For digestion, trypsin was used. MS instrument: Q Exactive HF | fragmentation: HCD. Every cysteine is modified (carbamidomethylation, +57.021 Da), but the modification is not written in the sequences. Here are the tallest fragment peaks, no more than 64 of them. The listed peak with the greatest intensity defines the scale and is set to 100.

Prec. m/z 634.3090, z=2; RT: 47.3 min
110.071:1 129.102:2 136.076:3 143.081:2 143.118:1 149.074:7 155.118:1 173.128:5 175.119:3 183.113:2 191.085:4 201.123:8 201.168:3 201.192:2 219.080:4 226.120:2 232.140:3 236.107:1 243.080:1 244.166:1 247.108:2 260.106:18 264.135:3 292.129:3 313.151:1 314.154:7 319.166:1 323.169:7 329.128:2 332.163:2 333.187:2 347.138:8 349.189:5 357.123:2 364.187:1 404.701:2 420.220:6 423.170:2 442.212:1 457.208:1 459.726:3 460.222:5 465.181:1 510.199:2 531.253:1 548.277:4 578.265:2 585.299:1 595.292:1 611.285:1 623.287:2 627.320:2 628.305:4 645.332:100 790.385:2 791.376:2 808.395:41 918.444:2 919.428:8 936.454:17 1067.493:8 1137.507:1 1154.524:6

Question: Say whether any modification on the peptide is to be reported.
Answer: Negative.

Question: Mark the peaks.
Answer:
ion	m/z
Y immonium	136.076
a2+	173.128
y1+	175.119
b2-H2O+	183.113
internal SM-CO	191.085
b2+	201.123
internal SM	219.080
internal PQ	226.120
y2+	232.140
internal MQ	260.106
internal QY-CO	264.135
internal QY	292.129
internal PQS	313.151
b3-H2O+	314.154
y6++	323.169
internal SMQ-H2O	329.128
b3+	332.163
y3+	333.187
internal SMQ	347.138
y7++	404.701
y4+	420.220
internal MQY	423.170
b4-H2O+	442.212
y8-H2O++	459.726
b4+	460.222
internal SMQY	510.199
y5-NH3+	531.253
y5+	548.277
a5+	595.292
b5+	623.287
y6-H2O+	627.320
y6-NH3+	628.305
y6+	645.332
y7-H2O+	790.385
y7-NH3+	791.376
y7+	808.395
y8-H2O+	918.444
y8-NH3+	919.428
y8+	936.454
y9+	1067.493
y10-NH3+	1137.507
y10+	1154.524

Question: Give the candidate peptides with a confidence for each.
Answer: {"LSMQYPQSTGR": 0.99}